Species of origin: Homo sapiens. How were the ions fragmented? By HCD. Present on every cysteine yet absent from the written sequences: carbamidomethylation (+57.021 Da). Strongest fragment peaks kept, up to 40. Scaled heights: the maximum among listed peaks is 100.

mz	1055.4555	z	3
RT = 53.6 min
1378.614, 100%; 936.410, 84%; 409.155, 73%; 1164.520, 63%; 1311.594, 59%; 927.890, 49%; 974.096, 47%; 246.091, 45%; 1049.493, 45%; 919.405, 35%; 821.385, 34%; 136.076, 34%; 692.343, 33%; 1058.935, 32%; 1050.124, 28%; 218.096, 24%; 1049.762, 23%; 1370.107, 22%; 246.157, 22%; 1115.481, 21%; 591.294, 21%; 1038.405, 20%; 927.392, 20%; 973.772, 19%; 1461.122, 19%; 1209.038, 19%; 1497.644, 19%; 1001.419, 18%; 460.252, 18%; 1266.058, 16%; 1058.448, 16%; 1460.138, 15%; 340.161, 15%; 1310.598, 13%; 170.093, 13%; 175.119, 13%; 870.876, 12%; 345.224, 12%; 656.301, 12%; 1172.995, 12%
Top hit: NMYPQNPDHVLDQDGEFDLDETMDVAR, 0.99
PTMs: none
Elemental formula: C133H198N36O50S2
Theoretical neutral mass: 3163.3499 Da
Bond coverage: 17 of 26
Source protein: Signal transducer and activator of transcription 5A (STAT5A, P42229)
Stretches of unproven order: N1-M2, P4-Q5, P7-D12, Q13-D14, G15-E16
Labelled peaks:
1378.614, 100% "y_24^2+"; 936.410, 84% "y_8"; 409.155, 73% "b_3"; 1164.520, 63% "y_10"; 1311.594, 59% "y_11"; 927.890, 49% "?"; 974.096, 47% "?"; 246.091, 45% "b_2"; 1049.493, 45% "y_9"; 919.405, 35% "y_24^3+"; 821.385, 34% "y_7"; 136.076, 34% "Imm-Y"; 692.343, 33% "y_6"; 1058.935, 32% "?"; 1050.124, 28% "?"; 218.096, 24% "a_2"; 1049.762, 23% "?"; 1370.107, 22% "y_24-NH3^2+"; 246.157, 22% "y_2"; 1115.481, 21% "?"; 591.294, 21% "y_5"; 1038.405, 20% "?"; 927.392, 20% "b_16^2+"; 973.772, 19% "y_25^3+"; 1461.122, 19% "?"; 1209.038, 19% "y_21^2+"; 1497.644, 19% "y_13"; 1001.419, 18% "?"; 460.252, 18% "y_4"; 1266.058, 16% "y_22^2+"; 1058.448, 16% "b_18^2+"; 1460.138, 15% "y_25^2+"; 340.161, 15% "int. PQN"; 1310.598, 13% "?"; 170.093, 13% "?"; 175.119, 13% "y_1"; 870.876, 12% "y_15^2+"; 345.224, 12% "y_3"; 656.301, 12% "y_11^2+"; 1172.995, 12% "?"